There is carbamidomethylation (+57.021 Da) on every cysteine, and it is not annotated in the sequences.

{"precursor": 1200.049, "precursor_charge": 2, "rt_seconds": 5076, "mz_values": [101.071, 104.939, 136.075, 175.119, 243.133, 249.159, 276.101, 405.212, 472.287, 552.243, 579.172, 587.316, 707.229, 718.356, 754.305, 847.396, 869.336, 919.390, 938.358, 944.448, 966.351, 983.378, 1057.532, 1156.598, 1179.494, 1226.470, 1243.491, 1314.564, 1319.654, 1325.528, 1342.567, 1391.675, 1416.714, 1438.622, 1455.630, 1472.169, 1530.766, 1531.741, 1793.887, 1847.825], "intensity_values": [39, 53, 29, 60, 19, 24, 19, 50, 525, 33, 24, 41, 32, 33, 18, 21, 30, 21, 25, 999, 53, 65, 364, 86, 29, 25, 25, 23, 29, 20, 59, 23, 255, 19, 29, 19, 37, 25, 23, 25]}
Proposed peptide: YLQM(ox)SDDNPYVIPEMDPSLR - 99%
PTMs: oxidation on M4
Elemental formula: C104H159N25O36S2
Calculated mass: 2398.0821 Da
Cleavages seen: 14 of 19
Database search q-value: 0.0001
Protein: 2-oxoglutarate dehydrogenase, mitochondrial (AXG93_4188s1010, A0A176WDE6)
Species: Marchantia polymorpha
Observed mass: 2398.083 Da
Marked peaks: 175.119 (y1), 472.287 (y4), 587.316 (y5), 718.356 (y6), 847.396 (y7), 944.448 (y8), 1057.532 (y9), 1156.598 (y10), 1319.654 (y11), 1416.714 (y12), 1530.766 (y13), 1847.825 (y16), 405.212 (b3), 552.243 (b4), 754.305 (b6), 869.336 (b7), 983.378 (b8), 1243.491 (b10), 1342.567 (b11), 1455.630 (b12), 966.351 (b8-NH3), 1179.494 (b10-CH4SO), 1226.470 (b10-NH3), 1325.528 (b11-NH3), 1438.622 (b12-NH3), 249.159 (a2), 1314.564 (a11), 276.101 (int. QM(ox)), 101.071 (imm. Q), 136.075 (imm. Y)

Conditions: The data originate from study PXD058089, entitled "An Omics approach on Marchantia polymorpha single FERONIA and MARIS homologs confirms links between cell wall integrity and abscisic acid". Origin (species): Marchantia polymorpha. Sample details: run type: fraction series; material: thallus with rhizoids; pooled conditions: Tak-1, Tak-2, Mpfer-1, Mpmri-1; extract: strong cation exchange fractionation; fraction: SCX fraction 5. Digested with trypsin. MS instrument: Q Exactive Plus | fragmentation: HCD.